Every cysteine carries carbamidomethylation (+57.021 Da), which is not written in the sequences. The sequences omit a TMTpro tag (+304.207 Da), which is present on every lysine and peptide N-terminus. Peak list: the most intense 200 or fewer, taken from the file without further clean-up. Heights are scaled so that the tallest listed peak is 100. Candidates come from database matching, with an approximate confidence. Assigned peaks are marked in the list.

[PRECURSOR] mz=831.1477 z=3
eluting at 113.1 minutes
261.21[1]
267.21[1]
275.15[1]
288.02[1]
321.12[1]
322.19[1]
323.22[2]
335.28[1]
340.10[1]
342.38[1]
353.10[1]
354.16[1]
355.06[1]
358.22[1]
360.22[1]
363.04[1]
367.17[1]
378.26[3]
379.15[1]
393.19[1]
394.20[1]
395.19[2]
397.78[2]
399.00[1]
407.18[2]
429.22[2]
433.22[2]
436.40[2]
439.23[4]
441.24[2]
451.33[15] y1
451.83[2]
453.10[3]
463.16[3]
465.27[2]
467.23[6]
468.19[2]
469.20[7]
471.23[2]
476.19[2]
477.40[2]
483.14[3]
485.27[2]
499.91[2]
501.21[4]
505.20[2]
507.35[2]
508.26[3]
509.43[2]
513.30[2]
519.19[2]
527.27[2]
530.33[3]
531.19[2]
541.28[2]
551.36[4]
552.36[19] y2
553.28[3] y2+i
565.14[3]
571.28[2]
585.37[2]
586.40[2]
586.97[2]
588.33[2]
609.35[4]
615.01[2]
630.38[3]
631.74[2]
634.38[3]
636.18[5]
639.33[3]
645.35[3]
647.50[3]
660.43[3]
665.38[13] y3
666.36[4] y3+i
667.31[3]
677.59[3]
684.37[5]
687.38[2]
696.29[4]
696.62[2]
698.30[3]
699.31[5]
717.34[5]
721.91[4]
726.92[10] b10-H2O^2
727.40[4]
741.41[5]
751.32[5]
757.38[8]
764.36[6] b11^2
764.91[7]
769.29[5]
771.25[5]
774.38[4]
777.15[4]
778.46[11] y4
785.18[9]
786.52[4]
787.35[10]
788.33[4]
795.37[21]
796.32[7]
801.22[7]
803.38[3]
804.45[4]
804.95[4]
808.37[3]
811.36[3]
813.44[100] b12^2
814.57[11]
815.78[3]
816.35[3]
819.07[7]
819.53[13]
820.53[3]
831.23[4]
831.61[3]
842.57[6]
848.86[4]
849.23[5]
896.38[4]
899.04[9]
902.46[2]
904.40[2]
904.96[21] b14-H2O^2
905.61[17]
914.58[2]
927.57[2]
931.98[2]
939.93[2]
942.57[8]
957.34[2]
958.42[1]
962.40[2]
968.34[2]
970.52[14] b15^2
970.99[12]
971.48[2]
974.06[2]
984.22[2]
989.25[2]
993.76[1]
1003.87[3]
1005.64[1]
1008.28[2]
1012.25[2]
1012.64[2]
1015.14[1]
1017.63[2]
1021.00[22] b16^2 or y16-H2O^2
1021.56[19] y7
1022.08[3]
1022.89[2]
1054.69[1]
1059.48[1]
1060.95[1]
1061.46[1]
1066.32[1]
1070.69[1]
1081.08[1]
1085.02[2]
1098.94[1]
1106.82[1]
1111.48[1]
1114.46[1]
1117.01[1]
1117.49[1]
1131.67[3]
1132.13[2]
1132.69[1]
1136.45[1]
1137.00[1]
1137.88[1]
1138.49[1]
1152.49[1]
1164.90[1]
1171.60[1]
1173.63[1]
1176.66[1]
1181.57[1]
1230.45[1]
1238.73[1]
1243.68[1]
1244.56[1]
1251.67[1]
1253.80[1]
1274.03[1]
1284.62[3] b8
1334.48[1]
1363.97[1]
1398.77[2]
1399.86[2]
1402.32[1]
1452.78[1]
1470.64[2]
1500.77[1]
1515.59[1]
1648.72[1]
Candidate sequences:
1. QVDFVDYLSVGVSILTK (confidence 99%)
Mods: only the fixed ones | Elemental formula: C103[13C]14H189N21[15N]4O33 | Precursor mass error: -0.7 ppm | Matched intensity: 33% | Bond coverage: 8 of 16 | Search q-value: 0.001 | Order not fixed by the main ion series: Q1-L8, S9-V10

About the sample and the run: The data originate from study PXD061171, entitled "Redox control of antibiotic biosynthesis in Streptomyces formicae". Sample from Streptomyces formicae. Sample conditions: material: whole-cell biomass; medium: SFM agar; time: 5 days growth. For digestion, trypsin was used. For these measurements the instrument was Orbitrap Eclipse and fragmentation was done by CID. Fragments were measured at unit resolution, so match them within 0.5 m/z.